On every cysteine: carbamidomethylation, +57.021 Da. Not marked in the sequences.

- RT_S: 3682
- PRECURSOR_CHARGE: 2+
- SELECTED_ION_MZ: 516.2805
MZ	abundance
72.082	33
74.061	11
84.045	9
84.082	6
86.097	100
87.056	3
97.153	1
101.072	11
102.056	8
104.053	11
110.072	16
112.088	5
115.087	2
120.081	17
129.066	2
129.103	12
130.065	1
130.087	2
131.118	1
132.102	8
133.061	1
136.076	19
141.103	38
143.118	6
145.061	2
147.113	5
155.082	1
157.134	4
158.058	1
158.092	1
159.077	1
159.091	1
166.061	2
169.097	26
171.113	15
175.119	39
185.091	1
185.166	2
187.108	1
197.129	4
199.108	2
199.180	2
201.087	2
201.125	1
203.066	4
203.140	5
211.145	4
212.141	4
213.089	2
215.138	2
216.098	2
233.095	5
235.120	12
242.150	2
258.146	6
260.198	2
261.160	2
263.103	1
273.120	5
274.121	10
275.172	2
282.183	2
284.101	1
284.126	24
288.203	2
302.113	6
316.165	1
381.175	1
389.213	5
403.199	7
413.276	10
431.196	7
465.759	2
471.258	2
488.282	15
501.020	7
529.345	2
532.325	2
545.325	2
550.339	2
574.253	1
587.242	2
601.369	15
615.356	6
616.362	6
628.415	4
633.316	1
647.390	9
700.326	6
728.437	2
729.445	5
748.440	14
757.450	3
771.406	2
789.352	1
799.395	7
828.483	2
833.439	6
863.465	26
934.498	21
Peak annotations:
| m/z | ion |
|---|---|
| 86.097 | imm L/I |
| 175.119 | y1 |
| 141.103 | a2 |
| 72.082 | imm V |
| 863.465 | y7 |
| 169.097 | b2 |
| 284.126 | b3 |
| 934.498 | y8 |
| 120.081 | imm F |
| 488.282 | y4 |
| 601.369 | y5 |
| 748.440 | y6 |
| 431.196 | b4 |
| 403.199 | a4 |
| 389.213 | y3 |
| 273.120 | y2-17 |
| 112.088 | imm R-17 |
| 261.160 | internal FL |
| 471.258 | y4-17 |
| 158.092 | y1-17 |
| 263.103 | internal DF |
Top hit: PADFLVVDR - high
Elemental formula: C47H74N12O14 | Calculated monoisotopic mass: 1030.5447 Da | Explained intensity: 54% | Cleavages seen: 7 of 8 | Protein match: Ureidoglycolate hydrolase (Pden_2103, A1B3V1) | Protein's organism: Paracoccus denitrificans | Order not fixed by the main ion series: V7-D8

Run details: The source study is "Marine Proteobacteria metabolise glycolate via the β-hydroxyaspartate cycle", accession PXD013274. This one is from Paracoccus denitrificans PD1222. Recorded for this sample: strain: PD1222; material: cells; time: mid-exponential phase; extract: SDS lysate, tryptic peptides (SP3). Enzyme: trypsin. MS used: Q Exactive.